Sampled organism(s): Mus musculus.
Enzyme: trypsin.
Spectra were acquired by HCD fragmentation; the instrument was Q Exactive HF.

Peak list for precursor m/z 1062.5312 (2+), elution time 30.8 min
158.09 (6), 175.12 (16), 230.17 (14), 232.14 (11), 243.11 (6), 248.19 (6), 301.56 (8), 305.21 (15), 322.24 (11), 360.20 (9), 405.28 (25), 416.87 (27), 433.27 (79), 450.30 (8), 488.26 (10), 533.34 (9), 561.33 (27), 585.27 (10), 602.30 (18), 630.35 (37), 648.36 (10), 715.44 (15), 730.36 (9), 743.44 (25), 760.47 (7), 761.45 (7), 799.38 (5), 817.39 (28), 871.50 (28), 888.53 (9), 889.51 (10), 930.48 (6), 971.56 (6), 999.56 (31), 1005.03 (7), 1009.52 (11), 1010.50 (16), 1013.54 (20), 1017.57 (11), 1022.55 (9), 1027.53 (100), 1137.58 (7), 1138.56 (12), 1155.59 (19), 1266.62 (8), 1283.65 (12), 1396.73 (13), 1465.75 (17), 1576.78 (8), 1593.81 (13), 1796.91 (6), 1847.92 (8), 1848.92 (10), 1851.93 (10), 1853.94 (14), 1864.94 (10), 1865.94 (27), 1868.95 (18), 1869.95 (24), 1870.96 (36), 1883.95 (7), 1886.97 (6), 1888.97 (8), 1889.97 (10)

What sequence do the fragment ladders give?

With m/z 1062.5312 and charge 2+, the precursor has a neutral mass of 2123.048 Da.

From the C-terminus, the y series, with water plus one proton (19.018) as its origin:
y1 175.12: +156.10 = R
y2 232.14: +57.02 = G
y3 360.20: +128.06 = Q
y4 488.26: +128.06 = Q
y5 602.30: +114.04 = N
y6 730.36: +128.06 = Q
y7 817.39: +87.03 = S
y8 930.48: +113.09 = L/I
y9 1027.53: +97.05 = P
y10 1155.59: +128.06 = Q
y11 1283.65: +128.06 = Q
y12 1396.73: +113.08 = L/I
The whole peptide (MH+) lies 727.33 above the last y ion, matching an unresolved gap

The b ions, taken from the N-terminus, build up from a proton (1.007):
b1 433.27: +432.26 = Q with the terminal +304.21
b2 561.33: +128.06 = Q

From b 561.33, y 1396.73 and the neutral mass: 167.00 = S(+79.97)

Matched to [TMTpro]-QQS[Phospho]LQQPLSQNQQGR, 2123.045 Da calc. Telling L from I takes more than these masses.

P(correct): 99%
Fragment matches: 158.09: y(1)-NH3; 175.12: y(1); 232.14: y(2); 243.11: internal QN; 305.21: whole tag; 360.20: y(3); 405.28: a(1); 433.27: b(1); 488.26: y(4); 533.34: a(2); 561.33: b(2); 585.27: y(5)-NH3; 602.30: y(5); 630.35: b(3)-H3PO4; 730.36: y(6); 743.44: b(4)-H3PO4; 799.38: y(7)-H2O; 817.39: y(7); 871.50: b(5)-H3PO4; 930.48: y(8); 999.56: b(6)-H3PO4; 1009.52: y(9)-H2O; 1010.50: y(9)-NH3; 1013.54: parent-H3PO4^2; 1027.53: y(9); 1137.58: y(10)-H2O; 1138.56: y(10)-NH3; 1155.59: y(10); 1266.62: y(11)-NH3; 1283.65: y(11); 1396.73: y(12); 1465.75: y(13)-H3PO4; 1593.81: y(14)-H3PO4